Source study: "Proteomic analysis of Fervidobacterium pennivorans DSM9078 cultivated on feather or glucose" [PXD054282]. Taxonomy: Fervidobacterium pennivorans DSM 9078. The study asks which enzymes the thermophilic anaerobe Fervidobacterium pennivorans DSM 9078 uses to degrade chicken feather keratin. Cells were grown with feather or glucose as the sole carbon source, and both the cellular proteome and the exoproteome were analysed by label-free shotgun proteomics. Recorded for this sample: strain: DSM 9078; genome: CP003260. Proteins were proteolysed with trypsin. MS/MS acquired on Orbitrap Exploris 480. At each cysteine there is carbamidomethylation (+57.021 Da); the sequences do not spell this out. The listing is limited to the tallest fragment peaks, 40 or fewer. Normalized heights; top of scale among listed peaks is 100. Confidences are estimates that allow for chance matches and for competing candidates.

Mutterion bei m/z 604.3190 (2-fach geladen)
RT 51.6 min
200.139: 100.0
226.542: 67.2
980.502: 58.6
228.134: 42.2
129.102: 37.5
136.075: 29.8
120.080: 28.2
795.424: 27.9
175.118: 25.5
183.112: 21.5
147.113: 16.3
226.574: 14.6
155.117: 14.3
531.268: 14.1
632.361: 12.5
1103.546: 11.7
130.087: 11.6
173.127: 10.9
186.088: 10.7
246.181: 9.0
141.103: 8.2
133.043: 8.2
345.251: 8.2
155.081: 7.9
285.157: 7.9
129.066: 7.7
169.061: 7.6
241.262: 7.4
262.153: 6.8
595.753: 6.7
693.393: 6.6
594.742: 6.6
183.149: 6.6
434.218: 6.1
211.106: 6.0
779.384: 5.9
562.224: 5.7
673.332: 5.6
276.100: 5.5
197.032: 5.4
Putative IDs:
#1 NLGQYASEVVK | 0.99
Monoisotopic mass: 1206.6245 Da
Matched intensity: 54%
Backbone bonds with an ion: 7 of 10
Protein's organism: Fervidobacterium pennivorans
Peptide ends: one end was not made by the enzyme
Annotation:
y1-H2O: 129.102
y1-NH3: 130.087
Imm-Y: 136.075
y1: 147.113
internal-GQ: 186.088
a2: 200.139
b2-NH3: 211.106
b2: 228.134
y2: 246.181
b3: 285.157
y3: 345.251
y6: 632.361
y7: 795.424
y9: 980.502